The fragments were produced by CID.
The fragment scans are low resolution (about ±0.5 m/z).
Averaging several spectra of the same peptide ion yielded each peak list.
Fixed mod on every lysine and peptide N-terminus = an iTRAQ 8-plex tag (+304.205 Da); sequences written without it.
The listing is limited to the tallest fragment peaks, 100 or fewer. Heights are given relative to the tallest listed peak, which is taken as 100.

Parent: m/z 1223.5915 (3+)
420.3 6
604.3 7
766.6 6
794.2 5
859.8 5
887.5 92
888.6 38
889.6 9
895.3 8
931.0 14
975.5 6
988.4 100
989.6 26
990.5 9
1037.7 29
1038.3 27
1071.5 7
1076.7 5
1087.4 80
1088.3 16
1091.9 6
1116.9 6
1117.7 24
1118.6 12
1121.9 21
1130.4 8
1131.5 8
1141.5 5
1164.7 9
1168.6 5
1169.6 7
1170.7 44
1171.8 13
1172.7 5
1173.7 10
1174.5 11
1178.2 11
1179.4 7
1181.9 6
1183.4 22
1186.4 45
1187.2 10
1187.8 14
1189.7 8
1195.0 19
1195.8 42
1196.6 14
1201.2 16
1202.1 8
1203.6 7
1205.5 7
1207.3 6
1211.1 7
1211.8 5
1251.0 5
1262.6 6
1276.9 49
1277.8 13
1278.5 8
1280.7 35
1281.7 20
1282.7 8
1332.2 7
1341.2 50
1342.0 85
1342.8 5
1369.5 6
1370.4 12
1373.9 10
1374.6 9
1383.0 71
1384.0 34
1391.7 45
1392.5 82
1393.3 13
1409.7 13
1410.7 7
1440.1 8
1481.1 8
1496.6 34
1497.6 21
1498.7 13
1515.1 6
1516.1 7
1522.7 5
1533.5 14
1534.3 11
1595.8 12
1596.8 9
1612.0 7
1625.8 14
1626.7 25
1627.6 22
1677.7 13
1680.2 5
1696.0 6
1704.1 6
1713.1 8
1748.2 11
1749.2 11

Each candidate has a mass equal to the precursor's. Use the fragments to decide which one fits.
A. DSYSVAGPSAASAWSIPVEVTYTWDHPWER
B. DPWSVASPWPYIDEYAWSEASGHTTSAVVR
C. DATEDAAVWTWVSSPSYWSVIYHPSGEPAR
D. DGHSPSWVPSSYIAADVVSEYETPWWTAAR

Choice D, DGHSPSWVPSSYIAADVVSEYETPWWTAAR.

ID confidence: secure, 99%
What each peak is:
b1: 420.3
y5: 604.3
b13^2: 859.8
y7: 887.5
y7 isotope: 888.6
b14^2: 895.3
y8 or b16^2: 988.4
b17^2: 1037.7
b7: 1071.5
b18^2: 1087.4
y9: 1117.7
y9 isotope: 1118.6
b19-H2O^2: 1121.9
b8: 1170.7
b8 isotope: 1171.8
b20-H2O^2: 1186.4
b20^2: 1195.0
y10-H2O: 1262.6
b21^2: 1276.9
y10: 1280.7
y10 isotope: 1281.7
b22-H2O^2: 1332.2
b22^2: 1341.2
b23-H2O^2: 1383.0
b23^2: 1391.7
y11: 1409.7
y11 isotope: 1410.7
y12: 1496.6
y12 isotope: 1497.6
b25^2: 1533.5
y13: 1595.8
b26^2: 1626.7
b29^2: 1748.2